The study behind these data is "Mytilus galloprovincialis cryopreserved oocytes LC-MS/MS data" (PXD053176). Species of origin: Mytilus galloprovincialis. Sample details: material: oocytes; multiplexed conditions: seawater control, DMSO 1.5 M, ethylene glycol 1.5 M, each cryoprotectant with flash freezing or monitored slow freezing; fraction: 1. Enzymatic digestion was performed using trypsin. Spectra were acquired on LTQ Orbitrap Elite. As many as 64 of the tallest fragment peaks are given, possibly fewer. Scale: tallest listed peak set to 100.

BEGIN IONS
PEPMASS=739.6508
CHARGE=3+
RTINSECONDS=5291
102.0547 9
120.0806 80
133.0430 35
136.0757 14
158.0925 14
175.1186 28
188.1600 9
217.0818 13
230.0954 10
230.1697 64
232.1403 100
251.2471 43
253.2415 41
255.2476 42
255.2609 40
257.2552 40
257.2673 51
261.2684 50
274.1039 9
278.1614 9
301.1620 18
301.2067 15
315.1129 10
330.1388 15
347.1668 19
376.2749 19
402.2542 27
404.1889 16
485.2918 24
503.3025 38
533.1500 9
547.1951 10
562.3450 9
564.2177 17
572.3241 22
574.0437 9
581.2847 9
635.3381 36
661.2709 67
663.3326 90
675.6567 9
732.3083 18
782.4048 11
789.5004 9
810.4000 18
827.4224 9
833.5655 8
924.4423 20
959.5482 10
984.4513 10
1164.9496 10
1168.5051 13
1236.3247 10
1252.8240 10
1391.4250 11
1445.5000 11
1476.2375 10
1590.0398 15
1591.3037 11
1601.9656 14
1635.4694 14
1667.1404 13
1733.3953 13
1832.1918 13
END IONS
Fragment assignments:
175.1186  y1
232.1403  y2
347.1668  y3
404.1889  y4
564.2177  y5
661.2709  y6
732.3083  y7
301.2067  b1
402.2542  b2
503.3025  b3
663.3326  b4
810.4000  b5
924.4423  b6
1168.5051  b8
158.0925  y1-NH3
330.1388  y3-NH3
547.1951  y5-NH3
485.2918  b3-H2O
635.3381  a4
782.4048  a5
217.0818  int(DT)
315.1129  int(PC[Carbamidomethyl]G)
102.0547  immonium E
120.0806  immonium F
133.0430  immonium C(cam)
230.1697  tag ion
Peptide call: [TMT6plex]-ATTC[Carbamidomethyl]FNEDTSEAPC[Carbamidomethyl]GN[Deamidated]GR
P(correct): 99%
Modified residues: a TMT 6/10/11-plex tag on the N-terminus, carbamidomethylation on C4, carbamidomethylation on C14 and deamidation on N16
Chemical formula: C85[13C]4H138N25[15N]O36S2
Monoisotopic mass: 2215.9313 Da
Error: -0.3 ppm
Intensity explained: 55%
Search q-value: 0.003
Protein match: Disintegrin and metalloproteinase domain-containing protein 17 (MGAL_10B043322, A0A8B6CTT1)
Protein positions: 29-46
Species: Mytilus galloprovincialis
Neutral mass: 2215.931 Da
Order not shown by the fragments: E7-D8, T9-E11